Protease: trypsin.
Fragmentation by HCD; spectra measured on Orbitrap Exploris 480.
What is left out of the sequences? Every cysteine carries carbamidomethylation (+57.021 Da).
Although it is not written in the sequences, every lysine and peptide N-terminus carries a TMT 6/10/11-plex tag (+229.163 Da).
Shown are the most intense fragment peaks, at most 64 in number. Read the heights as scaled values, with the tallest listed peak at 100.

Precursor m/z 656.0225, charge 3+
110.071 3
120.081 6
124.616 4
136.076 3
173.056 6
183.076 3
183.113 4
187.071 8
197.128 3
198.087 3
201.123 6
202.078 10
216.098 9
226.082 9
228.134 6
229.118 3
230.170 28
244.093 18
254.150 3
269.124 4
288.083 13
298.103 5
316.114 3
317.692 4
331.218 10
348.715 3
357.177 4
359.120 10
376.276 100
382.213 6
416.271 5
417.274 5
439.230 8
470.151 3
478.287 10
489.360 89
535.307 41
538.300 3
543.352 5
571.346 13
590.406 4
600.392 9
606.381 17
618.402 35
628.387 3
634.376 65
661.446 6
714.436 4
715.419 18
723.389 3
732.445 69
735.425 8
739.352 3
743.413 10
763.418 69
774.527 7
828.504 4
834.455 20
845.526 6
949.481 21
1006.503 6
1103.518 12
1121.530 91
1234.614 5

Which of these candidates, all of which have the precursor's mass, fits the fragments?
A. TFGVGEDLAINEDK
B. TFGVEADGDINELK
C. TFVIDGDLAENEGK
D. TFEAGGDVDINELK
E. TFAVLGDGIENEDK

B, that is, TFGVEADGDINELK.

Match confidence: very high, 99%
What each peak is: [(120.081, "immonium F"), (173.056, "DG internal"), (187.071, "AD internal"), (201.123, "VE-CO internal"), (216.098, "NE-CO internal"), (226.082, "NE-H2O internal"), (228.134, "IN internal"), (229.118, "VE internal"), (230.170, "cleaved tag"), (244.093, "NE internal"), (288.083, "DGD internal"), (298.103, "EAD-H2O internal"), (316.114, "EAD internal"), (331.218, "b1"), (357.177, "INE internal"), (359.120, "ADGD internal"), (376.276, "y1"), (478.287, "b2"), (489.360, "y2"), (535.307, "b3"), (600.392, "y3-H2O"), (606.381, "a4"), (618.402, "y3"), (634.376, "b4"), (714.436, "y4-H2O"), (715.419, "y4-NH3"), (732.445, "y4"), (735.425, "a5"), (763.418, "b5"), (828.504, "y5-NH3"), (834.455, "b6"), (845.526, "y5"), (949.481, "b7"), (1006.503, "b8"), (1103.518, "b9-H2O"), (1121.530, "b9"), (1234.614, "b10")]